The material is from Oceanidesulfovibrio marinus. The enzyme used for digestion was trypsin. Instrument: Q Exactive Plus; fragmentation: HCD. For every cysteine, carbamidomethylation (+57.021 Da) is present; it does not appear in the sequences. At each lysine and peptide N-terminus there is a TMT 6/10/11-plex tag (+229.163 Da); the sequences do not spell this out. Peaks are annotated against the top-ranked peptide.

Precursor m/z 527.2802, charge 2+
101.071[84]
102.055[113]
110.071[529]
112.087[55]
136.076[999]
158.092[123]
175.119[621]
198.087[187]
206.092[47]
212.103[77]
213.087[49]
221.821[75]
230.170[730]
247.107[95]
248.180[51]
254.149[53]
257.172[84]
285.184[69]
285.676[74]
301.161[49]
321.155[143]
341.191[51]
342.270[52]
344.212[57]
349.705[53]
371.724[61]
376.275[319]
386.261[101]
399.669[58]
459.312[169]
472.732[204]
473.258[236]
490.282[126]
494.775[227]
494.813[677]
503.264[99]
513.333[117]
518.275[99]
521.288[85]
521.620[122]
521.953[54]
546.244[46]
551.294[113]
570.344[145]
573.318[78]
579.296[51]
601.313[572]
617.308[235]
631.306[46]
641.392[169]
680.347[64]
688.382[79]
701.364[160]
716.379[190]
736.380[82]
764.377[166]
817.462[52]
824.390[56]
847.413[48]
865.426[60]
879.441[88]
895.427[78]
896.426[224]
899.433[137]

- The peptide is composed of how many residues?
  7 residues long.

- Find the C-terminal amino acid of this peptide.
  Residue: arginine (R).

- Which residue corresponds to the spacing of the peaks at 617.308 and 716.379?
  The spacing of 99.071 matches valine (V), whose residue mass is 99.068.

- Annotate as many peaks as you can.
  175.119 (y1 +R), 551.294 (y4 +NVY), 503.264 (b3 +SGE), 617.308 (b4 +N), 716.379 (b5 +V), 879.441 (b6 +Y), 158.092 (y1-NH3), 321.155 (y2-NH3), 688.382 (a5), 518.275 (p-H2O(2+)), 102.055 (E immonium), 112.087 (R-NH3 immonium), 136.076 (Y immonium), 230.170 (intact tag)

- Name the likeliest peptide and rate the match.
  SGENVYR
Confidence: secure

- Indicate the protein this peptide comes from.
  Glycosyl transferase (DQK91_06405, A0A6P1ZM69), residues 515 to 521; it is shared, with other genes numbering 1.